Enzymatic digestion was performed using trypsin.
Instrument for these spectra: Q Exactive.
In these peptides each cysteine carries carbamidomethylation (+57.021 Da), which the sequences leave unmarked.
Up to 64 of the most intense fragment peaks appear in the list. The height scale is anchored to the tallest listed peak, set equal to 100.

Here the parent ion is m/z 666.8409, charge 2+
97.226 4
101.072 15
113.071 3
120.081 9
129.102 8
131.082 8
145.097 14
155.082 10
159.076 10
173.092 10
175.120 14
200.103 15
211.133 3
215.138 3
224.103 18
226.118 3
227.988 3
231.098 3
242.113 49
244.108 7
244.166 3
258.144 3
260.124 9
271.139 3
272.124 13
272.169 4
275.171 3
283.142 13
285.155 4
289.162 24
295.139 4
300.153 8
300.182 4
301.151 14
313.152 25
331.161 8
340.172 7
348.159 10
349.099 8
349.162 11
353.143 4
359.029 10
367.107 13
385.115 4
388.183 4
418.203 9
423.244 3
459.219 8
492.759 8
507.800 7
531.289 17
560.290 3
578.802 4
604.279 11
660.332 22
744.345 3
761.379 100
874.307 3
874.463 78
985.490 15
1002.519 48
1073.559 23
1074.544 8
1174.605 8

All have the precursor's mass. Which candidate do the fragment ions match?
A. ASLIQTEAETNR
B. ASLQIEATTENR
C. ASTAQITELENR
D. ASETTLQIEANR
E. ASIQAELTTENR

Result: C, ASTAQITELENR. Matching the b and y ions to the spectrum gives 4 for A, 5 for B, 14 for C, 4 for D and 5 for E.

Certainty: 0.99
Assignments: 101.072 is imm. Q | 131.082 is a2 | 145.097 is internal TA-28 | 155.082 is internal TA-18 | 159.076 is b2 | 173.092 is internal TA | 175.120 is y1 | 200.103 is internal AQ | 215.138 is internal IT | 231.098 is internal TE | 242.113 is b3-18 | 260.124 is b3 | 283.142 is internal TAQ-18 | 289.162 is y2 | 301.151 is internal TAQ | 313.152 is b4-18 | 331.161 is b4 | 388.183 is internal STAQ | 418.203 is y3 | 459.219 is b5 | 492.759 is y8-18^2 | 531.289 is y4 | 578.802 is y10-18^2 | 660.332 is y5 | 744.345 is y6-17 | 761.379 is y6 | 874.463 is y7 | 985.490 is y8-17 | 1002.519 is y8 | 1073.559 is y9 | 1174.605 is y10